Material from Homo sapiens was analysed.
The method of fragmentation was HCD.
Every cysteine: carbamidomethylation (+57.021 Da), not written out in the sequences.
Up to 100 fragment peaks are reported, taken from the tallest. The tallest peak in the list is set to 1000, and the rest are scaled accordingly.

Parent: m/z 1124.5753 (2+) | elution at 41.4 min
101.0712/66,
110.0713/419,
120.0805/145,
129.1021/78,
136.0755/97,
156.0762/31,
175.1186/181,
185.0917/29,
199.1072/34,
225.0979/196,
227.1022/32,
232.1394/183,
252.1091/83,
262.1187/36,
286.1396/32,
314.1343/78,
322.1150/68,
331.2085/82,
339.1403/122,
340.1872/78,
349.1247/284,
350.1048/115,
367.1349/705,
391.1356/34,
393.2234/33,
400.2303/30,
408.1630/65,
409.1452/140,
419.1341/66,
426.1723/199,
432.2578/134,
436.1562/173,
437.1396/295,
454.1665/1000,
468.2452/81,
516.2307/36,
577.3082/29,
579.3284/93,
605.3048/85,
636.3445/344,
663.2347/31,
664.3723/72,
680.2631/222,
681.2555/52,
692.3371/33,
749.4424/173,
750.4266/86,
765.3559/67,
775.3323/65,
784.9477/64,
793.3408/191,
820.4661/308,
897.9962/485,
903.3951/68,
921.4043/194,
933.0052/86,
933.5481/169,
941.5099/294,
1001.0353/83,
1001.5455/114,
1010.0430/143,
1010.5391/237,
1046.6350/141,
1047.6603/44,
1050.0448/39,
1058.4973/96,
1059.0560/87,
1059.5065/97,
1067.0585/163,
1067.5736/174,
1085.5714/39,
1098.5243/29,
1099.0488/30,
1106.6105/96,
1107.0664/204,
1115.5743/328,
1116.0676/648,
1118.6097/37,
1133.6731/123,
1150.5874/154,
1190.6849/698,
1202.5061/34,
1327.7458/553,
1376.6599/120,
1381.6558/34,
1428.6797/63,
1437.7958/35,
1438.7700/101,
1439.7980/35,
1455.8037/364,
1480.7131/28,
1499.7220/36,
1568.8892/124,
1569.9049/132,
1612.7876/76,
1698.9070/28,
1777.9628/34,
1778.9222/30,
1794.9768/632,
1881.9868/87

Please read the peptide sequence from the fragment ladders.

The precursor's neutral mass is 2247.136 Da, given m/z 1124.5753 and charge 2+.

y series, read from the C-terminus, beginning at water plus a proton (19.018):
y1 175.1186: +156.1008 = R
y2 232.1394: +57.0208 = G
y3 331.2085: +99.0691 = V
y4 432.2578: +101.0493 = T
y5 579.3284: +147.0706 = F
y6 636.3445: +57.0161 = G
y8 820.4661: +184.1216 = maybe A + L/I; order not shown
y9 933.5481: +113.0820 = L/I
y10 1046.6350: +113.0869 = L/I
y11 1133.6731: +87.0381 = S
y12 1190.6849: +57.0118 = G
y13 1327.7458: +137.0609 = H
y14 1455.8037: +128.0579 = Q
y15 1568.8892: +113.0855 = L/I
y17 1794.9768: +226.0876 = maybe E + P; order not shown
MH+ exceeds the last y ion by 453.17, corresponding to a gap, left open

Stepping through the b ions from the N-terminus, beginning from a proton (1.007):
b 367.1349: +366.1276 = a gap, left open
b 454.1665: +87.0316 = S
b 680.2631: +226.0966 = maybe E + P; order not shown
b 793.3408: +113.0777 = L/I
b 921.4043: +128.0635 = Q
b 1202.5061: +281.1018 = a gap, left open
b 1428.6797: +226.1736 = perhaps L/I + L/I
b 1499.7220: +71.0423 = A

Across the two ladders, b 1499.7220 to the complement of y 636.3445: 113.08 = L/I

These singly charged ions give only part of the sequence: {366.1276}S{226.0966}LQHGSLLALGFTVGR. L stands for leucine or isoleucine, which have the same mass.

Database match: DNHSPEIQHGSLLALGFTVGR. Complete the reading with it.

DNH accounts for the 366.1276 gap (calc. 366.129).
PE accounts for the 226.0966 gap (calc. 226.095).
Peptide mass: 2247.140 Da (calculated).

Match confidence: 0.99
Ions assigned: 101.0712 = imm. Q, 110.0713 = imm. H, 120.0805 = imm. F, 175.1186 = y1, 185.0917 = internal-SP, 199.1072 = internal-PE-CO, 225.0979 = internal-HS, 227.1022 = internal-PE, 232.1394 = y2, 252.1091 = internal-NH, 314.1343 = internal-SPE, 331.2085 = y3, 339.1403 = a3, 340.1872 = internal-PEI, 349.1247 = b3-H2O, 350.1048 = b3-NH3, 367.1349 = b3, 426.1723 = a4, 432.2578 = y4, 436.1562 = b4-H2O, 437.1396 = b4-NH3, 454.1665 = b4, 468.2452 = internal-PEIQ, 579.3284 = y5, 605.3048 = internal-PEIQH, 636.3445 = y6, 663.2347 = b6-NH3, 664.3723 = y13++, 680.2631 = b6, 765.3559 = a7, 775.3323 = b7-H2O, 784.9477 = y15++, 793.3408 = b7, 820.4661 = y8, 897.9962 = y17++, 903.3951 = b8-H2O, 921.4043 = b8, 933.0052 = y18-NH3++, 933.5481 = y9, 941.5099 = y18++, 1001.0353 = y19-H2O++, 1001.5455 = y19-H2O++ 13C, 1010.0430 = y19++, 1010.5391 = y19++ 13C, 1046.6350 = y10, 1067.0585 = y20++, 1115.5743 = p-H2O++, 1116.0676 = p-NH3++, 1133.6731 = y11, 1190.6849 = y12, 1202.5061 = b11, 1327.7458 = y13, 1428.6797 = b13, 1437.7958 = y14-H2O, 1438.7700 = y14-NH3, 1455.8037 = y14, 1499.7220 = b14, 1568.8892 = y15, 1569.9049 = y15 13C, 1777.9628 = y17-NH3, 1794.9768 = y17